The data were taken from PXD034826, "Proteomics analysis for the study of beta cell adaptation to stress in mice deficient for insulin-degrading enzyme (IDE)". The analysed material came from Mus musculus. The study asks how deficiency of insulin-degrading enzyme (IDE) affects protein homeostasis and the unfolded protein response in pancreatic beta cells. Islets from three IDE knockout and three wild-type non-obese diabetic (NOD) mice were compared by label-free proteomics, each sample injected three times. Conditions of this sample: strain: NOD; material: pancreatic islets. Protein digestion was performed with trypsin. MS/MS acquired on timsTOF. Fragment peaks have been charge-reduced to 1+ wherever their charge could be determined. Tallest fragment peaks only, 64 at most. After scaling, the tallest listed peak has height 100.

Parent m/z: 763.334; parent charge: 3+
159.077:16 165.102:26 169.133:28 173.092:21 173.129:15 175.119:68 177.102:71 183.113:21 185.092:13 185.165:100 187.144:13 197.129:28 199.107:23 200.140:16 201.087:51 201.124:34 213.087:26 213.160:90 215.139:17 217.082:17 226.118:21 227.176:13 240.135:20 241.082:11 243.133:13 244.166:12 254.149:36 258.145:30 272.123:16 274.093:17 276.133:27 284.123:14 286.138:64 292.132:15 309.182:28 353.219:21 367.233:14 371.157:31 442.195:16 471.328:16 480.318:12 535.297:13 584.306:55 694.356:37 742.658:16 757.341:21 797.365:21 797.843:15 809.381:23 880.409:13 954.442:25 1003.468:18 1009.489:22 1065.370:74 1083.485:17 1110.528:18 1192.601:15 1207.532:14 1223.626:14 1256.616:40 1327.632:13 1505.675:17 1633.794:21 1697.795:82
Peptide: FQSSHHSTDITSLDQYVER and a potassium ion in place of a proton (+37.956 Da), position not fixed by the fragments
Reliability: about even, 40%
Alternative assignments: none close
Observed mass: 2286.980 Da
Fragment ions: 175.12 = y1 | 276.13 = b2 | 694.36 = y5 | 757.34 = prec-H2O 3+ | 797.84 = b14 2+ | 809.38 = y6 | 1009.49 = y8 | 1065.37 = b9 | 1110.53 = y9 | 1223.63 = y10